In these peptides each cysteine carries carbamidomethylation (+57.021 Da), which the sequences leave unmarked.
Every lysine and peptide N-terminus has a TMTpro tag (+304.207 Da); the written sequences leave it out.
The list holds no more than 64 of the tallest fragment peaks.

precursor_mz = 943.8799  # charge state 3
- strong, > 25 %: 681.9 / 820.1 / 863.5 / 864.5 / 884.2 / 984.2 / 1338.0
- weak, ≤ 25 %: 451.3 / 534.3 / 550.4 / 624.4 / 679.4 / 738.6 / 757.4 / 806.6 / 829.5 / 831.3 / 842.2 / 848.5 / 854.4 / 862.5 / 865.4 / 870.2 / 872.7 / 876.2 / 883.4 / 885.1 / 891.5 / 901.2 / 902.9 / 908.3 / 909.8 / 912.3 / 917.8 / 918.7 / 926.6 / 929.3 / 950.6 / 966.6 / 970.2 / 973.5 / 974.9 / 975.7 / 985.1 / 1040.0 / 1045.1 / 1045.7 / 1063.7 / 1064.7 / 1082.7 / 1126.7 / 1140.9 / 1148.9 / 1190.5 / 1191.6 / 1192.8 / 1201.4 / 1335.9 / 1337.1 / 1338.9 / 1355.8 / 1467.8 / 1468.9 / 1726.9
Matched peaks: y1 451.3, b3 534.3, y2 550.4, b7(2+) 624.4, y3 679.4, b8(2+) 681.9, b9(2+) 738.6, b10(2+) 820.1, y12(2+) 848.5, y5 863.5, y5 iso1 864.5, b11(2+) or y13(2+) 884.2, y6 950.6, b4 966.6, b13(2+) 984.2, y7 or b5 1063.7, b16(2+) 1140.9, y15(2+) 1148.9, b17(2+) 1190.5, y10 1467.8
Match: GGDKPALDLYQLSPSEVK, near certain, 99%
PTMs: only the fixed ones | Chemical formula: C109[13C]21H212N24[15N]6O38 | Mass error: +2.6 ppm | Matched intensity: 53% | Cleavages seen: 12 of 17 | Source protein: Phosphorylase b kinase regulatory subunit beta (PHKB, Q93100) | Location: 891-908 | Organism: Homo sapiens | Residues whose order the peaks leave open: G1-D3, P5-A6, Q11-L12, P14-S15

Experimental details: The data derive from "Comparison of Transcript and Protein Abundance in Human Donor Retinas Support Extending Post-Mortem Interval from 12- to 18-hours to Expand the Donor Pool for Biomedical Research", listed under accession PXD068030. The origin of the sample is Homo sapiens. The sample: material: retina (macular punch inferior to fovea); mixed in multiplex: post-mortem interval 12 h and 18 h, 7 donors; fraction: high pH fraction 30% acetonitrile. Enzyme: trypsin. Setup: Orbitrap Eclipse, CID. Fragment masses are of low resolution, good to about 0.5 m/z.